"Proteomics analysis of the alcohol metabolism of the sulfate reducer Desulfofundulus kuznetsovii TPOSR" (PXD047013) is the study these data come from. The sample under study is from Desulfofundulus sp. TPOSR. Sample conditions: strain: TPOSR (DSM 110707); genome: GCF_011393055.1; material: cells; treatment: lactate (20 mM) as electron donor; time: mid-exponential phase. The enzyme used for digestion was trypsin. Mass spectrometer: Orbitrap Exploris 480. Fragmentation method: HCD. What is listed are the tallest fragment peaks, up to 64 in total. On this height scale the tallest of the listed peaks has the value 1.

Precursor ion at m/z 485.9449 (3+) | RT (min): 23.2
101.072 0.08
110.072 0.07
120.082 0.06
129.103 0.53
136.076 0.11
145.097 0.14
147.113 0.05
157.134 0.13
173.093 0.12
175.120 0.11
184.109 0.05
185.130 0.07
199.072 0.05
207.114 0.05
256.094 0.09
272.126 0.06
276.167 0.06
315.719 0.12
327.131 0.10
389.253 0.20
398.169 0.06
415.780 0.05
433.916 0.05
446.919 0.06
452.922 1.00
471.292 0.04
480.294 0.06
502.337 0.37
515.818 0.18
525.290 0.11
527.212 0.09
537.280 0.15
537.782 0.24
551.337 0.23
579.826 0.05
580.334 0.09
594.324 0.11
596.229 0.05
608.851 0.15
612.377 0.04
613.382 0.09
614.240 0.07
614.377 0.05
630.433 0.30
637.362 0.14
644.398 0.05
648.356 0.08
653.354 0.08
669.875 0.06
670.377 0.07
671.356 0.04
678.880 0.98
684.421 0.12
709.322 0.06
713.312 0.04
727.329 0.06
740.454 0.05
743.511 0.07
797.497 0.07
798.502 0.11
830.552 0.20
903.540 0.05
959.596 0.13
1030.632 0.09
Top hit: VGT(-h2o)DAAESIKIITR (0.85)
PTMs: dehydration on T3
Elemental formula: C63H110N18O21
Calculated mass: 1454.8093 Da
Matched intensity: 65%
Cleavages seen: 13 of 13
Source protein: Isocitrate dehydrogenase (NAD+) (SAMN02745219_02406, A0A1M6ISS6)
Location: 131-144
Precursor neutral mass: 1454.813 Da
Annotation: y13^3+ (452.922) | y13^2+ (678.880) | a2 (129.103) | y4 (502.337) | y5 (630.433) | y10^2+ (551.337) | y7 (830.552) | y3 (389.253) | y9^2+ (515.818) | y11^2+ (608.851) | y8 (959.596) | y5^2+ (315.719) | b11-18^2+ (525.290) | y1 (175.120) | int(GT(-h2o)DA) (327.131) | y9 (1030.632) | int(GT(-h2o)D) (256.094) | y6 (743.511) | y13-18^2+ M+1 (670.377) | y8^2+ (480.294) | y13-18^2+ (669.875) | int(AAE) (272.126) | y2 (276.167) | y12^3+ (433.916) | y7^2+ (415.780) | int(T(-h2o)D) (199.072) | b8 (713.312) | y8-18^2+ (471.292)